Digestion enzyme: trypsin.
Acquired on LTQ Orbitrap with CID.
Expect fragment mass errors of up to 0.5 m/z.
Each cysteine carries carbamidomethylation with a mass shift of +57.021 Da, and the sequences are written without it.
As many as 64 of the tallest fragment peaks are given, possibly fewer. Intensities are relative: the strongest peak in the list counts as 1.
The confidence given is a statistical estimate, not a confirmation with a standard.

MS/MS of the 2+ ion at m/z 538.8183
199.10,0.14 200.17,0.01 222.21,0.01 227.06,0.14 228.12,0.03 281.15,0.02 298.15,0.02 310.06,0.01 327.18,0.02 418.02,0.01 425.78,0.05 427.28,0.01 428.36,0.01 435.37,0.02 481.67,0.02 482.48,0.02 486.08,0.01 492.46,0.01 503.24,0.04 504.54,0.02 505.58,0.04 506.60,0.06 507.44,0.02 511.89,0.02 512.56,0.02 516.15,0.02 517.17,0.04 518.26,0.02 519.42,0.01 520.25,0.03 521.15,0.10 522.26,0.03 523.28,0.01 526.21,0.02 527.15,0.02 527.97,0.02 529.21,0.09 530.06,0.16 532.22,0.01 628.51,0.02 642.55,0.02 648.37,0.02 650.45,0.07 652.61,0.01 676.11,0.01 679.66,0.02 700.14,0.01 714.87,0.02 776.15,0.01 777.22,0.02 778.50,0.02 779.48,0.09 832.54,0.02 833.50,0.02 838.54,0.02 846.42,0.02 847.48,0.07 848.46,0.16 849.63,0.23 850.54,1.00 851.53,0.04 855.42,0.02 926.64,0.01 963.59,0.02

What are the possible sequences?
IIAENTNVAK[Label:2H(4)]
Match probability: 0.99

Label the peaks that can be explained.
m/z 850.54: y8
m/z 530.06: prec-18(2+)
m/z 227.06: b2
m/z 199.10: a2
m/z 779.48: y7
m/z 650.45: y6
m/z 425.78: y8(2+)
m/z 851.53: y8 iso1
m/z 963.59: y9
m/z 855.42: b8
m/z 298.15: b3
m/z 482.48: y9(2+)
m/z 832.54: y8-18

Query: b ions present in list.
b2, b3 and b8.

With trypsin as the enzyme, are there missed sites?
There are none.

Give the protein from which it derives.
Polyamine N-acetyltransferase 1 (PAA1, Q12447), residues 159 to 168.